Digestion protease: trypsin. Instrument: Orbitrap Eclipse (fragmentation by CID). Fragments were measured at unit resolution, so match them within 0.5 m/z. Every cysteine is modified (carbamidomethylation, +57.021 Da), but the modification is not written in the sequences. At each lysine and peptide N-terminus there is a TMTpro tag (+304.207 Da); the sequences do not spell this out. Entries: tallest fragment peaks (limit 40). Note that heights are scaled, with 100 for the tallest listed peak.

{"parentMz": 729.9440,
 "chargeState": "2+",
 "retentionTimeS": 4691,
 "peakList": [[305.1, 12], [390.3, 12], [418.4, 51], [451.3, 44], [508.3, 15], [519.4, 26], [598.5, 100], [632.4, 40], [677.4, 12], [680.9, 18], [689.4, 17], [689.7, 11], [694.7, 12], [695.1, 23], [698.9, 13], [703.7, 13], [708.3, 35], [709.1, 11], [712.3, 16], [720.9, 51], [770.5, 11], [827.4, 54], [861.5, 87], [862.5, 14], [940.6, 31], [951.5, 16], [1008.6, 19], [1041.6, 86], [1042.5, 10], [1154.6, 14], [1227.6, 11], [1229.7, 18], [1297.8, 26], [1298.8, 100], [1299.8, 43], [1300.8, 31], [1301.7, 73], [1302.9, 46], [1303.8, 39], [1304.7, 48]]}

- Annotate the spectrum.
  y1 451.3
y2 598.5
y4 770.5
y5 827.4
y6 940.6
y7 1041.6
b1 418.4
b2 519.4
b3 632.4
b4 689.4
b6 861.5
b7 1008.6
a1 390.3
precursor-H2O^2 720.9
b6 M+1 862.5
y7 M+1 1042.5

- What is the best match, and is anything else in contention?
  LTLGGDFK (confidence 0.99)